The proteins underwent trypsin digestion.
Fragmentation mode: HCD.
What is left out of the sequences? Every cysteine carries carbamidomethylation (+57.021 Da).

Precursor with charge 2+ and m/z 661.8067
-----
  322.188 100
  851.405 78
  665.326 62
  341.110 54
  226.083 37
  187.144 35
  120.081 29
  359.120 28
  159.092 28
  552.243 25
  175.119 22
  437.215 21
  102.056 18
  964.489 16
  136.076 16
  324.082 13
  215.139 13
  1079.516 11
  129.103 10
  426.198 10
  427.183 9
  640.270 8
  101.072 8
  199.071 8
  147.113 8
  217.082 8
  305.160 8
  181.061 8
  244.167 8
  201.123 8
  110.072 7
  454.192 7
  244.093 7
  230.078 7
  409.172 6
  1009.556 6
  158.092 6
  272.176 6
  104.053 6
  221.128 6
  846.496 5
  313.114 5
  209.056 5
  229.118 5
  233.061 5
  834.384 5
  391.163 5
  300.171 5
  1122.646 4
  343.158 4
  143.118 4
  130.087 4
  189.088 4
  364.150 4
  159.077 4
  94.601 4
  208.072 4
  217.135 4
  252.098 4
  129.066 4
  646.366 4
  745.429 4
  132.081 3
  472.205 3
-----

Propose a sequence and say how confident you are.
ENDLWLDDFR
Reliability: confident

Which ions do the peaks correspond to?
a(1) = 102.056; immonium F = 120.081; y(1)-NH3 = 158.092; immonium W = 159.092; y(1) = 175.119; int(DL-CO) = 201.123; b(2)-H2O = 226.083; int(DL) = 229.118; int(ND) = 230.078; b(2) = 244.093; int(LW-CO) = 272.176; int(LW) = 300.171; y(2)-NH3 = 305.160; y(2) = 322.188; b(3)-H2O = 341.110; b(3) = 359.120; y(3) = 437.215; b(4)-H2O = 454.192; b(4) = 472.205; y(4) = 552.243; b(5)-H2O = 640.270; y(5) = 665.326; y(6)-NH3 = 834.384; y(6) = 851.405; y(7) = 964.489; y(8) = 1079.516

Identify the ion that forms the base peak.
m/z 322.188 is due to y(2), that is, the last 2 residues (FR), charge 1+.

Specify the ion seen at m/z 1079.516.
The signal at m/z 1079.516 corresponds to y(8), namely the last 8 residues (DLWLDDFR), charge 1+.

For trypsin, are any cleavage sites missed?
No.